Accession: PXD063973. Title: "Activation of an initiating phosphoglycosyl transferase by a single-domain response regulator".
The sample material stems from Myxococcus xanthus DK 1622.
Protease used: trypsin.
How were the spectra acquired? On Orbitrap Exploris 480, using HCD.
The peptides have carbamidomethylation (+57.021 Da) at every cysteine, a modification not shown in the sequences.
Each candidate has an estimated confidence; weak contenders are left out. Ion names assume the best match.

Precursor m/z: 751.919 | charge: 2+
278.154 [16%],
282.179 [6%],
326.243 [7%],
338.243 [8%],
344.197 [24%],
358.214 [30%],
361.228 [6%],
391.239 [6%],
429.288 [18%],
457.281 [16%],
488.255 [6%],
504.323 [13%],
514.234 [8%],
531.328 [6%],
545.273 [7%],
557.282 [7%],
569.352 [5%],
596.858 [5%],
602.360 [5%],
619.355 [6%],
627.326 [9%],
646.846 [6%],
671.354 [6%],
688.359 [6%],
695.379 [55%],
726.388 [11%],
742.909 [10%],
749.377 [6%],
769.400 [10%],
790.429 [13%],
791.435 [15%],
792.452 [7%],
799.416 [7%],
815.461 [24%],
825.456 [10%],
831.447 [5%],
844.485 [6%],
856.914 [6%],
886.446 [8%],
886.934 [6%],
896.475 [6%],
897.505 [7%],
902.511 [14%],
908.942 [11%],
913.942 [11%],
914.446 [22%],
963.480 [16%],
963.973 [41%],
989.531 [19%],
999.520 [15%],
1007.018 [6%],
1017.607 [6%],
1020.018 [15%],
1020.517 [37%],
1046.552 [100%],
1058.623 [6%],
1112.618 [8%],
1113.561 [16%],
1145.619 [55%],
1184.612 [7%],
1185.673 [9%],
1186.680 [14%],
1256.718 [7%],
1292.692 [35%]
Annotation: y2+ (278.154), PFV internal (344.197), b3+ (358.214), y3+ (391.239), a4+ (429.288), b4+ (457.281), y4+ (504.323), y5+ (619.355), y12++ (646.846), b7+ (688.359), y13++ (695.379), p-H2O++ (742.909), y7+ (815.461), y8+ (902.511), y9+ (989.531), b10+ (999.520), y10+ (1046.552), b11+ (1112.618), y11+ (1145.619), y12+ (1292.692)
Peptide matches: {"LPFVGSSPVDLLMK": "99%"}
Mods: none | Share of listed intensity explained: 52% | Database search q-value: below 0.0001 | Protein's organism: Myxococcus xanthus | Observed mass: 1501.823 Da | Residues the ladder does not order: P8-V9, M13-K14